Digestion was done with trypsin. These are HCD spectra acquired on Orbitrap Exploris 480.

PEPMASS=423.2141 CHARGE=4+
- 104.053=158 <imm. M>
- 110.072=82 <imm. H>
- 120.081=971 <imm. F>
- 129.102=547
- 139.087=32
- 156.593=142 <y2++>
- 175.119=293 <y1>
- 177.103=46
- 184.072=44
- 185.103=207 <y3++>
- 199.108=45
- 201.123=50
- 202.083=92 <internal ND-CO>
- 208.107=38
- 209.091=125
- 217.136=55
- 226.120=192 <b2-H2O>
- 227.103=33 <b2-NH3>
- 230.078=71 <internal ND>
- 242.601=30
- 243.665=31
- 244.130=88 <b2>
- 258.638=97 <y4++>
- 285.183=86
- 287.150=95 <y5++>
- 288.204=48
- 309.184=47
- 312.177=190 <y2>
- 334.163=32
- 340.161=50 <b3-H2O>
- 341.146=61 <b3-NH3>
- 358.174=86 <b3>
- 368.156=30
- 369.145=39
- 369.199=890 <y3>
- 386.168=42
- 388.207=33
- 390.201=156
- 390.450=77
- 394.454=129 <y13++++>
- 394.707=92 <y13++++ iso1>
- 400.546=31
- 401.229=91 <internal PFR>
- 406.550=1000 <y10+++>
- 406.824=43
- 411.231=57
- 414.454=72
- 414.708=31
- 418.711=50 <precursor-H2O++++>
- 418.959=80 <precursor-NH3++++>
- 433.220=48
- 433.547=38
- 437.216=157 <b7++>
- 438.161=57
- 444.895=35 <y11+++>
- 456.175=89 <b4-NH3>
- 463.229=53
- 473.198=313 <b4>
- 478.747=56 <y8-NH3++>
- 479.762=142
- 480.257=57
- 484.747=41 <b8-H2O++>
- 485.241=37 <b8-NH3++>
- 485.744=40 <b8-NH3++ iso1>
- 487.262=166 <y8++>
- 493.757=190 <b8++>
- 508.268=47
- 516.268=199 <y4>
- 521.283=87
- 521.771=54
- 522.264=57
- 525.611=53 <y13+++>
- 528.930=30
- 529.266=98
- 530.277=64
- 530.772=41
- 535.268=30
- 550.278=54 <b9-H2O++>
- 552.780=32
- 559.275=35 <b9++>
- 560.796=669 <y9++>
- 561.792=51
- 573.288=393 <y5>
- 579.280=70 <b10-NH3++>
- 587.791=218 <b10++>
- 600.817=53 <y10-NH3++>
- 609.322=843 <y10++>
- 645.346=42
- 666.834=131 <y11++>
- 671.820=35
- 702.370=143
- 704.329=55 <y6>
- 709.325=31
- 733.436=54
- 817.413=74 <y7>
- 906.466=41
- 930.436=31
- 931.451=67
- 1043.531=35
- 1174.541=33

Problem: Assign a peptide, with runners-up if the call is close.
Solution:
* DKNDPFRLMGFGHR (0.99)